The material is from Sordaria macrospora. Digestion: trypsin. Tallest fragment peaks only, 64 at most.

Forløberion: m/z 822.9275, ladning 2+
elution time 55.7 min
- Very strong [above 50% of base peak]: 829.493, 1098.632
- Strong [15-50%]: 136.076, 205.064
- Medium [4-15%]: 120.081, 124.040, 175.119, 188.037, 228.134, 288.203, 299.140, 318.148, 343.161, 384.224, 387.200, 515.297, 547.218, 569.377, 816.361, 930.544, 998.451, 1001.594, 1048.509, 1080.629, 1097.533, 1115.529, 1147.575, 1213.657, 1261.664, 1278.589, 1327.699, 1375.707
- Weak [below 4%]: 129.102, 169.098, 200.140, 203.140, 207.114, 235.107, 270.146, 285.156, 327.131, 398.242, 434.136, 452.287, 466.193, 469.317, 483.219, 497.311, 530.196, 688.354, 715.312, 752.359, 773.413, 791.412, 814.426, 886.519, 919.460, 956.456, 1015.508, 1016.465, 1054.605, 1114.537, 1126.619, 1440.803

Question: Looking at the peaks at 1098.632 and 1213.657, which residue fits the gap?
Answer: Peak-to-peak difference 115.025; matches aspartate (D), residue mass 115.027.

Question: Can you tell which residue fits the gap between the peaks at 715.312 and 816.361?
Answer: The spacing comes out at 101.049. That corresponds to threonine (T), residue mass 101.048.

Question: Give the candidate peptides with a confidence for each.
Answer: GM[Oxidation]INDPATPYPAIIR [near certain]

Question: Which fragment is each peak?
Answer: 136.076 Y immonium; 169.098 internal PA; 175.119 y1+; 200.140 internal IN-CO; 205.064 b2+; 228.134 internal IN; 270.146 internal PAT; 288.203 y2+; 318.148 b3+; 327.131 internal NDP; 343.161 internal IND; 483.219 b5-CH4SO+; 530.196 b5-NH3+; 547.218 b5+; 569.377 y5+; 715.312 b7+; 752.359 b8-CH4SO+; 816.361 b8+; 829.493 y7+; 930.544 y8+; 1080.629 y10-H2O+; 1098.632 y10+; 1213.657 y11+; 1327.699 y12+